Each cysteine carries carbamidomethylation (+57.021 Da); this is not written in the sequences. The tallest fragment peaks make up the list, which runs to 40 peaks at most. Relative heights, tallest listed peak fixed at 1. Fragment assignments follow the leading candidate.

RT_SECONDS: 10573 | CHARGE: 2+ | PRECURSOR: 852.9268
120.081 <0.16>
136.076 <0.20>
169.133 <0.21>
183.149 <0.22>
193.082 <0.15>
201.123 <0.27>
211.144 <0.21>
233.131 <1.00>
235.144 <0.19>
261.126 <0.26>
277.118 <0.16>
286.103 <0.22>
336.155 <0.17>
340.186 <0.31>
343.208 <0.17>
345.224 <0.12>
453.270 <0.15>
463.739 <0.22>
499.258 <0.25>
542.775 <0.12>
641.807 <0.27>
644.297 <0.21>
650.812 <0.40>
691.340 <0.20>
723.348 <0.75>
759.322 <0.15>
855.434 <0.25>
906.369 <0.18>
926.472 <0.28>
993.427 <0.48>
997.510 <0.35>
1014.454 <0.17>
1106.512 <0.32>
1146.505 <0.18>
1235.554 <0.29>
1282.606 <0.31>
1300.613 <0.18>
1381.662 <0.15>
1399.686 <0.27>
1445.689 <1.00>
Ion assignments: 650.812 = b13++; 997.510 = b10+; 1282.606 = b13-H2O+; 926.472 = b9+; 641.807 = b13-H2O++; 1399.686 = b14+; 855.434 = b8+; 499.258 = b10++; 463.739 = b9++; 691.340 = b14-H2O++; 1300.613 = b13+; 120.081 = imm. F; 1381.662 = b14-H2O+; 193.082 = y2+; 542.775 = b11++
Assignment: HLSLAEGFAASDTVLSS 90%
Precursor mass error: +1.4 ppm | Intensity explained: 32%

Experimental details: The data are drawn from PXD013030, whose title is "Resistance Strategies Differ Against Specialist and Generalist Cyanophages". The sample: organism: Synechococcus; treatment: uninfected. Digestion protease: trypsin. Instrument: Q Exactive; fragmentation: HCD.